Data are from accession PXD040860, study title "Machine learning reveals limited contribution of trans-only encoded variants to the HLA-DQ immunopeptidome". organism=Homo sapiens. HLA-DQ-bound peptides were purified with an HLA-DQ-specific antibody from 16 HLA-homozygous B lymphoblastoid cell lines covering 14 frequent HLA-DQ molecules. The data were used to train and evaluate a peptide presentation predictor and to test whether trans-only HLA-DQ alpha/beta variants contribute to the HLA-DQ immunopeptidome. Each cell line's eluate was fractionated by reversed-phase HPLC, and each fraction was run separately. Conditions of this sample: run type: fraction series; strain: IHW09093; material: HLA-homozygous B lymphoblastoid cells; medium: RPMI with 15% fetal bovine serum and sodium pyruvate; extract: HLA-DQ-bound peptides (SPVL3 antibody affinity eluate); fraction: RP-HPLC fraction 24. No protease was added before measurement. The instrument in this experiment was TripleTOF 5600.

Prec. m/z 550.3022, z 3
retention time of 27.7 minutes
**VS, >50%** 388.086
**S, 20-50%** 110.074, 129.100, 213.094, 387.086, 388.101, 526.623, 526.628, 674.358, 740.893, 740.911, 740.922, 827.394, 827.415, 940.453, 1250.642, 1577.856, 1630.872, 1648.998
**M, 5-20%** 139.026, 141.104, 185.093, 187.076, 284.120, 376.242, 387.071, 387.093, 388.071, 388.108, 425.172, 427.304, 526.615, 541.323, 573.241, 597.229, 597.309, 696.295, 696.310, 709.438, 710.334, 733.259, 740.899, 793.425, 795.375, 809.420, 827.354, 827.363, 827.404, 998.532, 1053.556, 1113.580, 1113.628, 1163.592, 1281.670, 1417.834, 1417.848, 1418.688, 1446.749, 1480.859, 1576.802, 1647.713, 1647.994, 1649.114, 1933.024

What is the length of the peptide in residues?
Residue count: 15.

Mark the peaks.
y5 597.309; y7 +TE 827.394; y9 +II 1053.556; y13++ 740.899; y14 +P 1577.856; y14+++ 526.623; b3 +APD 284.120; b7 709.438; b12 1281.670; a2 141.104; imm H 110.074

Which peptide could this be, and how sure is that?
1. APDALKIITENDHVL (secure, 99%)